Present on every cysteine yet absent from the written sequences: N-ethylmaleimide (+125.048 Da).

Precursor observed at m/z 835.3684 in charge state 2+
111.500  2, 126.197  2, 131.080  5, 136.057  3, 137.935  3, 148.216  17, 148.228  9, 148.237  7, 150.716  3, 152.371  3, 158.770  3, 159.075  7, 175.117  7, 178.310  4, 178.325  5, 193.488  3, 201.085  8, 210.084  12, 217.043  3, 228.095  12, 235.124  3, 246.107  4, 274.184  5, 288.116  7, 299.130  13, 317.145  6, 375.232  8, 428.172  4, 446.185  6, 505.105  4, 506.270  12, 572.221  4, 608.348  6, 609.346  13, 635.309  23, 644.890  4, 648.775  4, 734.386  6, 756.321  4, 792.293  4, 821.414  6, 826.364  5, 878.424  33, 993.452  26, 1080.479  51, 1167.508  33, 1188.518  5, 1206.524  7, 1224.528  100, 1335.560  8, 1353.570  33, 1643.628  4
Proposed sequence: ASSAEGSSDGSVEMTVR (confident)
Mods: none
Molecular formula: C64H108N20O30S
Monoisotopic mass: 1668.7261 Da
Mass error: -2.3 ppm
Explained intensity: 78%
Bonds covered: 15 of 16
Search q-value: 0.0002
Specificity: one end was not made by the enzyme
Residues whose order the peaks leave open: A1-S2
Ions assigned:
175.117: y1 +R
274.184: y2 +V
375.232: y3 +T
506.270: y4 +M
635.309: y5 +E
734.386: y6 +V
821.414: y7 +S
878.424: y8 +G
993.452: y9 +D
1080.479: y10 +S
1167.508: y11 +S
1224.528: y12 +G
1353.570: y13 +E
756.321: y15^2 +SA
159.075: b2 +AS
246.107: b3 +S
317.145: b4 +A
446.185: b5 +E
792.293: b9
1206.524: y12-18
1335.560: y13-18
228.095: b3-18
299.130: b4-18
428.172: b5-18
572.221: b7-18
131.080: a2
826.364: precursor-18^2
201.085: int(AE)
288.116: int(SAE)

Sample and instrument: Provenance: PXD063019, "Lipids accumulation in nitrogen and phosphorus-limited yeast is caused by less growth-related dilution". Organisms in this study: Yarrowia lipolytica and Rhodotorula toruloides. The sample: strain: IFO0880; material: cells; method: label-free data-dependent acquisition, Orbitrap Fusion Lumos. Cleavage enzyme: trypsin. Spectra were acquired by HCD fragmentation.